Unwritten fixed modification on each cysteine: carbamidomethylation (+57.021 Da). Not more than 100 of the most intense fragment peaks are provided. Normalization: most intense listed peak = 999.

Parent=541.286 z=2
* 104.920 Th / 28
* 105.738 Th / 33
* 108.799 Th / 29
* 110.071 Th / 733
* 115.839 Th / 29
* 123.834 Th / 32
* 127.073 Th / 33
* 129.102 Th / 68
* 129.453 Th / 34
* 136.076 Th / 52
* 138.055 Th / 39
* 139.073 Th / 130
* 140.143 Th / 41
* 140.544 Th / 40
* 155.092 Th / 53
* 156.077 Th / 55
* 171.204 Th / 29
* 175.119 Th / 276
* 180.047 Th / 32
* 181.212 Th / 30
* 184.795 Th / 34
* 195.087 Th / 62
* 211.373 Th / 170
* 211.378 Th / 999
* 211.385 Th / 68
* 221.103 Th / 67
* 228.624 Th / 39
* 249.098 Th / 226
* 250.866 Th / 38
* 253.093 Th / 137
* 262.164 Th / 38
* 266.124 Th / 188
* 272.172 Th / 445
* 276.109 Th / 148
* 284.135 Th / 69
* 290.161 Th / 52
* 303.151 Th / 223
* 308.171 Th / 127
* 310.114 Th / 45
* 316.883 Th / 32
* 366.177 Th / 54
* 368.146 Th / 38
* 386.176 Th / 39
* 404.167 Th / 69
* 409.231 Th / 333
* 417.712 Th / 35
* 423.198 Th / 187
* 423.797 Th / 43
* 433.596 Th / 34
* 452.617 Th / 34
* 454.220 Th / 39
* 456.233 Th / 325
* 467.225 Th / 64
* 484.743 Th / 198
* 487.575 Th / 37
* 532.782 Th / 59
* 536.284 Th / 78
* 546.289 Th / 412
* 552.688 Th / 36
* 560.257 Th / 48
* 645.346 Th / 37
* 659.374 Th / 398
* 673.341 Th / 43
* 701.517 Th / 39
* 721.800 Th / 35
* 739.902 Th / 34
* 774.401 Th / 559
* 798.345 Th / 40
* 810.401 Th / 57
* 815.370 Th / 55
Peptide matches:
  LGHDIHHPR - 0.99
Theoretical neutral mass: 1080.5577 Da
Explained intensity: 54%
Cleavages seen: 8 of 8
Measured neutral mass: 1080.557 Da
What each peak is: imm. H (110.071); y6 (774.401); y2 (272.172); y4 (546.289); y5 (659.374); y3 (409.231); y7 2+ (456.233); y1 (175.119); y8 2+ (484.743); b4 (423.198); internal HD (253.093); b3 (308.171); b5 (536.284); internal GH (195.087); b7 (810.401); internal HDI (366.177); b3-H2O (290.161); internal GHD (310.114); b6 (673.341); a6 (645.346)

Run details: For digestion, trypsin was used. The data were collected using HCD fragmentation.